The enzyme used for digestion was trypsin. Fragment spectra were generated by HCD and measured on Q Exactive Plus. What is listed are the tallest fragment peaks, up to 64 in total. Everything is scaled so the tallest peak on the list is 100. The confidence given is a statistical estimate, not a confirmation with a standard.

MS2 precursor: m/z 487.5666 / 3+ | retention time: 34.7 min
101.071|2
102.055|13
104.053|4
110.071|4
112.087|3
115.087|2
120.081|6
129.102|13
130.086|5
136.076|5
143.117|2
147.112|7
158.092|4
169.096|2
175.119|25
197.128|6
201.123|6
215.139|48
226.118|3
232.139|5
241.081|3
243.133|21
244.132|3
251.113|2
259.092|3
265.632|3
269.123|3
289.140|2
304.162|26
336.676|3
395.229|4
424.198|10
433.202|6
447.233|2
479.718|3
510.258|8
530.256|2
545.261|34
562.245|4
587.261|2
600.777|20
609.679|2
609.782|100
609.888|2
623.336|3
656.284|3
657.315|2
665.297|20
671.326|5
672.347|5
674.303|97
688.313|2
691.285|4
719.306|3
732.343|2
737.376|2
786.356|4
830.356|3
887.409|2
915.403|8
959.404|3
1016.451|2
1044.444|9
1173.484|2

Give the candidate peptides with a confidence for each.
1) LEELEREEEER, 99%

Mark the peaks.
102.055  imm E
112.087  imm R-NH3
158.092  y_1-NH3
175.119  y_1
215.139  a_2
241.081  internal EE-H2O
243.133  b_2
259.092  internal EE
304.162  y_2
424.198  y_6^2
433.202  y_3
479.718  y_7-H2O^2
545.261  y_8^2
562.245  y_4
600.777  y_9-H2O^2
609.782  y_9^2
665.297  y_10-H2O^2
674.303  y_10^2
691.285  y_5
830.356  y_6-NH3
959.404  y_7-NH3

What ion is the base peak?
That peak, m/z 609.782, is y_9^2: the last 9 residues (ELEREEEER), charge 2+.

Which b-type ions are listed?
b2.

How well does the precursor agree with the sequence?
The calculated m/z comes out at 487.5670, for an error of -0.7 ppm.